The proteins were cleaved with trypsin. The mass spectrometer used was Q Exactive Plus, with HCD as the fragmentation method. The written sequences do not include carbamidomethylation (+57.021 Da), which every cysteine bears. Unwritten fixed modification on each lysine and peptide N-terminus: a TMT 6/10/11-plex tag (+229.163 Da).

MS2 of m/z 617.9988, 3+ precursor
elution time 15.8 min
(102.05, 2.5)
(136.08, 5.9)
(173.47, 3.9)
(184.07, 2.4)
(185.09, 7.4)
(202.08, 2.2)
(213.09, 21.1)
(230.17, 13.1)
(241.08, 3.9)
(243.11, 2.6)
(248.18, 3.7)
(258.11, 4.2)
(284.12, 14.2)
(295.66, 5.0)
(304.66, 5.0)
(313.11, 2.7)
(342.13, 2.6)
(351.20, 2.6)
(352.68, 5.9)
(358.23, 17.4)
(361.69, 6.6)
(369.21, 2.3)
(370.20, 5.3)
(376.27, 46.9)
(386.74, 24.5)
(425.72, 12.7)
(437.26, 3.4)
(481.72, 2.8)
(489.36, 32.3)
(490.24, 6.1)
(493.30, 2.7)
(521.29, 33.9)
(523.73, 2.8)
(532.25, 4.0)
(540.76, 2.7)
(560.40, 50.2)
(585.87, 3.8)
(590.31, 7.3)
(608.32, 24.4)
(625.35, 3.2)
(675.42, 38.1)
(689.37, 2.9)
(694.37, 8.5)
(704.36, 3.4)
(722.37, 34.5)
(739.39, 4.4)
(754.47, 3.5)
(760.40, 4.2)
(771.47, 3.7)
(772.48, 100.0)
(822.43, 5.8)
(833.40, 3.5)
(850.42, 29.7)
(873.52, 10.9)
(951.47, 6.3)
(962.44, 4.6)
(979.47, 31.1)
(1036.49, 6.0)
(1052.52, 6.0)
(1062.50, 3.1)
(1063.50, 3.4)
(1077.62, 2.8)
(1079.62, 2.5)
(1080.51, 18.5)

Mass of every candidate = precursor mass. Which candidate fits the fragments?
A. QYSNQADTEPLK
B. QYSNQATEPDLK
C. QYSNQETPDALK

Answer C: QYSNQETPDALK.

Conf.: confident, 99%
Annotation:
| m/z | ion |
|---|---|
| 102.05 | imm(E) |
| 136.08 | imm(Y) |
| 184.07 | int. SN-H2O |
| 185.09 | int. PD-CO |
| 202.08 | int. SN |
| 213.09 | int. PD |
| 230.17 | cleaved tag |
| 243.11 | int. NQ |
| 258.11 | int. QE |
| 284.12 | int. PDA |
| 358.23 | b1 |
| 376.27 | y1 |
| 386.74 | y5 2+ |
| 437.26 | y6 2+ |
| 489.36 | y2 |
| 493.30 | a2 |
| 521.29 | b2 |
| 560.40 | y3 |
| 590.31 | b3-H2O |
| 608.32 | b3 |
| 675.42 | y4 |
| 694.37 | a4 |
| 704.36 | b4-H2O |
| 722.37 | b4 |
| 754.47 | y5-H2O |
| 772.48 | y5 |
| 822.43 | a5 |
| 833.40 | b5-NH3 |
| 850.42 | b5 |
| 873.52 | y6 |
| 951.47 | a6 |
| 962.44 | b6-NH3 |
| 979.47 | b6 |
| 1052.52 | a7 |
| 1062.50 | b7-H2O |
| 1063.50 | b7-NH3 |
| 1080.51 | b7 |